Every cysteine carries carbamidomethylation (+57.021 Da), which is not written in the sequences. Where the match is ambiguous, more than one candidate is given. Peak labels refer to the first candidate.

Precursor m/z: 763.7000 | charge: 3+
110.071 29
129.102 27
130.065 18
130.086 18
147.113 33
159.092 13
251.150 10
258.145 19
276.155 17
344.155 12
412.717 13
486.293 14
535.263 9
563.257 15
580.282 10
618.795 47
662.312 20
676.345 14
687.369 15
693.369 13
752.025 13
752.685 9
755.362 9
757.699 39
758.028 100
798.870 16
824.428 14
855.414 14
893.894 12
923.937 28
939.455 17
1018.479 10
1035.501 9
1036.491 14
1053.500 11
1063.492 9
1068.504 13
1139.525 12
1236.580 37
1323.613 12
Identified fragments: {"y1": 147.113, "y2": 276.155, "y4": 486.293, "y6": 687.369, "y7": 824.428, "y7++": 412.717, "y8": 939.455, "y9": 1068.504, "y10": 1139.525, "y11": 1236.580, "y11++": 618.795, "y12": 1323.613, "y12++": 662.312, "y13++": 755.362, "y14++": 798.870, "y15++": 855.414, "y16++": 923.937, "b3": 344.155, "b5": 580.282, "b6": 693.369, "b9": 1053.500, "y1-H2O": 129.102, "y1-NH3": 130.086, "y2-H2O": 258.145, "b5-NH3": 563.257, "b6-NH3": 676.345, "b9-H2O": 1035.501, "b9-NH3": 1036.491, "b16-NH3++": 893.894, "b19-NH3++": 1063.492, "prec-H2O+++": 757.699, "prec-NH3+++": 758.028, "HL internal": 251.150, "imm. H": 110.071, "imm. W": 159.092}
Proposed sequence: QSQVHLSWSPAEDHNSPIEK
Confidence: 99%
Formula: C99H149N29O34
Monoisotopic mass: 2288.0822 Da
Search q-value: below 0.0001
Neutral mass: 2288.078 Da
Order not fixed by the main ion series: Q1-Q3, N15-S16, P17-I18

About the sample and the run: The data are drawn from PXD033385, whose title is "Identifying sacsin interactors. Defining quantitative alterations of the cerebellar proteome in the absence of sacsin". Species in the dataset: Homo sapiens and Mus musculus. Sample conditions: strain: C57BL/6; material: cerebellum; genotype: wild type; extract: whole tissue lysate (8 M urea); method: Orbitrap Exploris 480. Enzyme used for proteolysis: trypsin. Fragment ions were generated by HCD.